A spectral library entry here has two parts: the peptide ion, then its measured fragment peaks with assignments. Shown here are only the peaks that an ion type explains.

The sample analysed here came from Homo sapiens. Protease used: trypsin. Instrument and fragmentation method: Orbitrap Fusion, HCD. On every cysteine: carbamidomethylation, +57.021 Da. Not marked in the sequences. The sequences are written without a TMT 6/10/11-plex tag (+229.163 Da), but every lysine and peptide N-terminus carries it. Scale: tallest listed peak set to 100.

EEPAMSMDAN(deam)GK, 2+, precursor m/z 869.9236
141.10; 2 <int(PA-CO)>
169.10; 4 <int(PA)>
230.17; 52 <whole tag>
300.14; 1 <int(PAM)>
331.22; 15 <a(1)>
359.21; 32 <b(1)>
376.27; 9 <y(1)>
433.30; 100 <y(2)>
460.26; 22 <a(2)>
488.25; 45 <b(2)>
531.29; 3 <y(3)-NH3>
548.32; 20 <y(3)>
585.30; 7 <b(3)>
619.36; 25 <y(4)>
633.24; 3 <int(PAMSMD)>
656.34; 16 <b(4)>
734.38; 7 <y(5)>
759.39; 4 <a(5)>
787.38; 12 <b(5)>
860.92; 2 <prec-H2O 2+>
865.42; 3 <y(6)>
874.41; 7 <b(6)>
952.46; 9 <y(7)>
1005.46; 3 <b(7)>
1083.50; 4 <y(8)>
1120.48; 22 <b(8)>
1154.52; 2 <y(9)>
1191.53; 5 <b(9)>
1233.57; 2 <y(10)-H2O>
1251.59; 18 <y(10)>
1306.54; 17 <b(10)>
1380.63; 4 <y(11)>
Est. probability: 99%